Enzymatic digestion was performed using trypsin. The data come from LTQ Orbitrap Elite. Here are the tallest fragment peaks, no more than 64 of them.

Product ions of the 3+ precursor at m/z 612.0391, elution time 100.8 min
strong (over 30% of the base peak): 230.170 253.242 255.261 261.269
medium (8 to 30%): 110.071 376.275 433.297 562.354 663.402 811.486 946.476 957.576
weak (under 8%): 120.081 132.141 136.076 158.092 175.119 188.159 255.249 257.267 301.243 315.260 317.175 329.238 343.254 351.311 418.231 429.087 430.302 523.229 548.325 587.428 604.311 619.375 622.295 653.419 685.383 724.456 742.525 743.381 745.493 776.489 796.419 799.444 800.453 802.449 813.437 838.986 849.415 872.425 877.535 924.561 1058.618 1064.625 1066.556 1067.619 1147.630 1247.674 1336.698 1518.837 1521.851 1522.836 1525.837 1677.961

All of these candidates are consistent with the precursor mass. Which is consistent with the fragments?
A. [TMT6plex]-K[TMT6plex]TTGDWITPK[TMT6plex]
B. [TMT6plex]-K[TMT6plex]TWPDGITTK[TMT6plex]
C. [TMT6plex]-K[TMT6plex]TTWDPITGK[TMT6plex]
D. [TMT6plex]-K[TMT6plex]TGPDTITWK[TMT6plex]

(D)
Series b and y, matched ions: 4 for A, 3 for B, 4 for C and 10 for D.

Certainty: 99%
Peaks accounted for:
intact tag 230.170
y1+ 376.275
y2+ 562.354
b1+ 587.428
y3+ 663.402
b3+ 745.493
y4+ 776.489
y5+ 877.535
b5+ 957.576
b6+ 1058.618
y9+ 1247.674